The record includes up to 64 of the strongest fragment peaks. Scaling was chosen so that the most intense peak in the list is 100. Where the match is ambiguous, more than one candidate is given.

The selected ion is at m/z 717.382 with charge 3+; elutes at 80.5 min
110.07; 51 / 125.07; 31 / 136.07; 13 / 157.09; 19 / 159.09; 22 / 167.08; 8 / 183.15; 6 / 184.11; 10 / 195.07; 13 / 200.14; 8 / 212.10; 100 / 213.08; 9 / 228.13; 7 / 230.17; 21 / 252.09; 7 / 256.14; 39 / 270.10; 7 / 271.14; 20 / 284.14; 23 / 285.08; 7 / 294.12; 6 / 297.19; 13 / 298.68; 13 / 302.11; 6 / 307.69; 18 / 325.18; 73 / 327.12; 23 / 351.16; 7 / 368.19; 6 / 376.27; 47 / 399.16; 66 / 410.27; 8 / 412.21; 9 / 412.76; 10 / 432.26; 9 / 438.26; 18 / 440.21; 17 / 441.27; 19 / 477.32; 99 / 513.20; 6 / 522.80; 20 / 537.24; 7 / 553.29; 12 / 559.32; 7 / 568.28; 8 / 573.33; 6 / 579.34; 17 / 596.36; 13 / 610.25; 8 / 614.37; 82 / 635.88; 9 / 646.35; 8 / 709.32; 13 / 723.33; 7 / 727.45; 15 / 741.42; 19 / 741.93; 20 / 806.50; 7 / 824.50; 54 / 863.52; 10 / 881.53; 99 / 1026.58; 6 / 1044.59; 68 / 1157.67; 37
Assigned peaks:
376.27  y_1
477.32  y_2
614.37  y_3
307.69  y_3^2+
727.45  y_4
824.50  y_5
412.76  y_5^2+
881.53  y_6
441.27  y_6^2+
1044.59  y_7
522.80  y_7^2+
1157.67  y_8
579.34  y_8^2+
635.88  y_9^2+
741.42  y_11^2+
157.09  b_2
271.14  b_3
368.19  b_4
596.36  y_3-H2O
298.68  y_3-H2O^2+
806.50  y_5-H2O
863.52  y_6-H2O
432.26  y_6-H2O^2+
1026.58  y_7-H2O
351.16  b_4-NH3
537.24  b_5-NH3
184.11  internal-NP-CO
200.14  internal-NI-CO
212.10  internal-NP
213.08  internal-DP
228.13  internal-NI
256.14  internal-PW-CO
284.14  internal-PW
302.11  internal-WD
325.18  internal-PNI
327.12  internal-DPN
399.16  internal-PWD
438.26  internal-PNIL
440.21  internal-DPNI
513.20  internal-NPWD
610.25  internal-PWDPN
723.33  internal-PWDPNI
110.07  H immonium
136.07  Y immonium
159.09  W immonium
230.17  whole tag
741.93  y_11^2+ isotope
Peptide call: VGNPWDPNILYGPLHTK[TMT6plex] - 0.99
Chemical formula: C98[13C]4H153N24[15N]O26
Monoisotopic mass: 2149.1523 Da
Bond coverage: 13 of 16
From protein: Alpha-aminoadipic semialdehyde dehydrogenase (Aldh7a1, Q9DBF1)
Order taken from the database: V1-G2, W5-D6, P7-N8

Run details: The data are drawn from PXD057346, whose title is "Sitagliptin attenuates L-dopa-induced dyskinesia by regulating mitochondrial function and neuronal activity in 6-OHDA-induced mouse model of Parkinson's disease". The sample comes from Mus musculus. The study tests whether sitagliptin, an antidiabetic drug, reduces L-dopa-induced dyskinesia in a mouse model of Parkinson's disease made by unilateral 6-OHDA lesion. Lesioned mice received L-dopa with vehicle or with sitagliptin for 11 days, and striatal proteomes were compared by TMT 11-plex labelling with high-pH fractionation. The sample: run type: fraction series; material: striatum; mixed conditions: vehicle + L-dopa and sitagliptin + L-dopa; fraction: fraction 09. Digestion protease: trypsin. The instrument in this experiment was Orbitrap Exploris 240; ions were fragmented by HCD.